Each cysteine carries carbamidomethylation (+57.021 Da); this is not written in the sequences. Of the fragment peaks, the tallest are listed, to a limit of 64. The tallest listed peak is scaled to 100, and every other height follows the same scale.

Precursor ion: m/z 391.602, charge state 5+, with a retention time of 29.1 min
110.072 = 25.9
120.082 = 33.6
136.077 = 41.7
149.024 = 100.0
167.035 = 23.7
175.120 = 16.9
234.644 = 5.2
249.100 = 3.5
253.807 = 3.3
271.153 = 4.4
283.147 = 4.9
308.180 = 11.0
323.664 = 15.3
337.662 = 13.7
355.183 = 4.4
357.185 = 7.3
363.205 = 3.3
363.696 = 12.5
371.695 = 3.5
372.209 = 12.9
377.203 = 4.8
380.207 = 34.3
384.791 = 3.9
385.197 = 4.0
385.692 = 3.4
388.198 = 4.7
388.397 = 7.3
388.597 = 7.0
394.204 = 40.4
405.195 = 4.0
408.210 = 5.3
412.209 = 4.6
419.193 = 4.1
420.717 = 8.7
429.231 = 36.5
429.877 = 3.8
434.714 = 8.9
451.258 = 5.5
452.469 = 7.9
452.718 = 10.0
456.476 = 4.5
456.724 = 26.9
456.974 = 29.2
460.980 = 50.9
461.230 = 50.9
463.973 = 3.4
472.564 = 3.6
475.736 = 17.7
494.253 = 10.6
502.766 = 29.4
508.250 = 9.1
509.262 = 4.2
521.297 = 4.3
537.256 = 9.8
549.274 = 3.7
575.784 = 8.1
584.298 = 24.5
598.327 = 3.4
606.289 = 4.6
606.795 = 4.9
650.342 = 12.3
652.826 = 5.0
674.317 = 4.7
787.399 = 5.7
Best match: INRHEHYFNQFHRR (prob. 0.99)
Monoisotopic mass: 1952.9619 Da | Intensity explained: 49% | Cleavages seen: 9 of 13 | Protein: Calreticulin-3 (CALR3, Q96L12) | Residues: 368-381 | Organism: Homo sapiens | Order taken from the database: I1-H4, H12-R13
Fragment matches:
110.072: imm H
120.082: imm F
136.077: imm Y
175.120: y1
234.644: y3 2+
271.153: NR internal
308.180: y4 2+
363.696: y5-NH3 2+
372.209: y5 2+
385.197: b6-H2O 2+
385.692: b6-NH3 2+
388.198: precursor-NH3 5+
388.397: precursor-NH3 5+ M+1
388.597: precursor-NH3 5+ M+2
394.204: b6 2+
408.210: NRH internal
420.717: y6-NH3 2+
429.231: y6 2+
451.258: y3-NH3
475.736: b7 2+
494.253: y7-NH3 2+
502.766: y7 2+
521.297: b4
537.256: NRHE internal
549.274: b8 2+
575.784: y8-NH3 2+
584.298: y8 2+
598.327: y4-NH3
606.289: b9 2+
606.795: b9 2+ M+1
650.342: b5
652.826: y9 2+
787.399: b6

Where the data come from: The sample was obtained from Homo sapiens. Proteolysis was carried out with trypsin. These are HCD spectra.